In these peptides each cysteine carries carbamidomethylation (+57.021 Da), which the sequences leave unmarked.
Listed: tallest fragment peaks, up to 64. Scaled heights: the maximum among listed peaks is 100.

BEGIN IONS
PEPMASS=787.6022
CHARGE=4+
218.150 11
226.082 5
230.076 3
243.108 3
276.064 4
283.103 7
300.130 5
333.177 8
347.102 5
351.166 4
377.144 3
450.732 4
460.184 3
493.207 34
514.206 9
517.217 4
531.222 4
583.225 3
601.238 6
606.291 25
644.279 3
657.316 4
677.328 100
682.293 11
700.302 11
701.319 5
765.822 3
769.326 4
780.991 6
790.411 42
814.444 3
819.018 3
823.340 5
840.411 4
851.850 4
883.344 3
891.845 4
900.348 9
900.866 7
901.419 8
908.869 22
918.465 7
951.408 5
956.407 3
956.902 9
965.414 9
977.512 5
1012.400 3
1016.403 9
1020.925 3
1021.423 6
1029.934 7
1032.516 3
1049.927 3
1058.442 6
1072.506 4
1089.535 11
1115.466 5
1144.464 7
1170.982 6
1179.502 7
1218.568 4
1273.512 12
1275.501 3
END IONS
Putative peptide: NDFHSVSNDQEKEN(deam)GNLEGNQIAICDAK
Assignment confidence: almost certain
Chemical formula: C128H199N39O52S; Precursor error: -1.6 ppm; Precursor neutral mass: 3146.380 Da; Residues whose order the peaks leave open: N1-D2, S7-D9, K12-E13, A27-K28
Marked peaks: y6 at 677.328, y7 at 790.411, y4 at 493.207, y5 at 606.291, b16^2 at 908.869, b11 at 1273.512, y10 at 1089.535, y2 at 218.150, b6-H2O at 682.293, b6 at 700.302, b9 at 1016.403, b4 at 514.206, b17-NH3^2 at 956.902, b17^2 at 965.414, b16-NH3^2 at 900.348, y3 at 333.177, y8 at 918.465, b21^2 at 1179.502, b18^2 at 1029.934, b10 at 1144.464, b18-NH3^2 at 1021.423, b5 at 601.238, b19^2 at 1058.442, b21-NH3^2 at 1170.982, b20^2 at 1115.466, b14^2 at 823.340, int(GNQ) at 300.130, int(CDA) at 347.102, b7-H2O at 769.326, int(CD) at 276.064, y8-H2O^2 at 450.732, y11 at 1218.568, b15^2 at 851.850, y10-NH3 at 1072.506, b3 at 377.144, b13^2 at 765.822, y9 at 1032.516, b19-NH3^2 at 1049.927, int(NQ) at 243.108, b18-H2O^2 at 1020.925, b17-H2O^2 at 956.407, b5-H2O at 583.225, int(AICD) at 460.184, b2 at 230.076

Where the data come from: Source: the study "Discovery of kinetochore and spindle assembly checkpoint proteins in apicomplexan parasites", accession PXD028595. In terms of species, the sample is from Plasmodium berghei anka. The mass spectrometer used for acquisition was Q Exactive HF.